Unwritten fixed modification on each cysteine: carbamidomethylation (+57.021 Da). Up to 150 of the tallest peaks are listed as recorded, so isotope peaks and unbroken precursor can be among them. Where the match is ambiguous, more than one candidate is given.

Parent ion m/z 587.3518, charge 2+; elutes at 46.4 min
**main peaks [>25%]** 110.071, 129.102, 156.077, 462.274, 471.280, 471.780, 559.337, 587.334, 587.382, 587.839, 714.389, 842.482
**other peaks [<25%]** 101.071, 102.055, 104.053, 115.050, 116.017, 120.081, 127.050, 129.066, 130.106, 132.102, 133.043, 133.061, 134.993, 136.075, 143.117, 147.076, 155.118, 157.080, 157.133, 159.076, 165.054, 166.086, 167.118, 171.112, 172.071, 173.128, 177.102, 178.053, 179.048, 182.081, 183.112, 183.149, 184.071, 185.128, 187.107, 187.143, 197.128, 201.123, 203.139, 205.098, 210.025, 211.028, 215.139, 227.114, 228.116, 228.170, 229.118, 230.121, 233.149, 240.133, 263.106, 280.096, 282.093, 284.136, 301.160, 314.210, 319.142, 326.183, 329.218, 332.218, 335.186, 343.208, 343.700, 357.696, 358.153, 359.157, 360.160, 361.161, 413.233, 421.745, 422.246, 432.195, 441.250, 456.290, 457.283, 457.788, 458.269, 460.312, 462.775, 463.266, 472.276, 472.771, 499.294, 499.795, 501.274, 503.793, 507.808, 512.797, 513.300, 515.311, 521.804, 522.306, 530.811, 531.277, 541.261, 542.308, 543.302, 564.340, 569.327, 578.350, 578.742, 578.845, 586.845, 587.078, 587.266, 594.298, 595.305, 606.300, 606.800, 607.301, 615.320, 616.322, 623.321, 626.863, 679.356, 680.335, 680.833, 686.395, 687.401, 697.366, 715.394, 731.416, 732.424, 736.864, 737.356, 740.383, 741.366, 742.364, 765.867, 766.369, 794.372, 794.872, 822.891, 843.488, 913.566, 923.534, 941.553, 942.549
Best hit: GSRVTNVKVTL
Reliability: 0.99
Competing matches: none close
Modifications: none
Molecular formula: C50H92N16O16
Calculated mass: 1172.6877 Da
Matched intensity: 35%
Backbone bonds with an ion: 7 of 10
Protein: Heat shock protein 75 kDa, mitochondrial (TRAP1, Q12931)
Position in protein: 591-601
Organism: Homo sapiens
Precursor neutral mass: 1172.689 Da
Ion assignments:
m/z 127.050: b2-H2O
m/z 132.102: y1
m/z 215.139: y2-H2O
m/z 233.149: y2
m/z 284.136: b3-NH3
m/z 301.160: b3
m/z 314.210: y3-H2O
m/z 329.218: int KVT
m/z 332.218: y3
m/z 343.208: int SRV
m/z 357.696: b7^2
m/z 413.233: b8-NH3^2
m/z 421.745: b8^2
m/z 422.246: b8^2 isotope
m/z 460.312: y4
m/z 462.274: b9-H2O^2
m/z 462.775: b9-H2O^2 isotope
m/z 471.280: b9^2
m/z 471.780: b9^2 isotope
m/z 501.274: b5
m/z 512.797: b10-H2O^2
m/z 513.300: b10-H2O^2 isotope
m/z 521.804: b10^2
m/z 522.306: b10^2 isotope
m/z 578.350: p-H2O^2
m/z 615.320: b6
m/z 616.322: b6 isotope
m/z 686.395: a7
m/z 687.401: a7 isotope
m/z 697.366: b7-NH3
m/z 714.389: b7
m/z 715.394: b7 isotope
m/z 842.482: b8
m/z 843.488: b8 isotope
m/z 923.534: b9-H2O
m/z 941.553: b9
m/z 942.549: b9 isotope

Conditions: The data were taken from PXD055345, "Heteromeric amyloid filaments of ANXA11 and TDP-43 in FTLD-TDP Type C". The sample was obtained from Homo sapiens. Sample conditions: material: prefrontal cortex, sarkosyl-insoluble filament extract; clinical group: FTLD-TDP type C; extract: sarkosyl-insoluble, chymotrypsin digest; fraction: 3. Cleaved with chymotrypsin. Recorded with HCD fragmentation (instrument: Q Exactive Plus).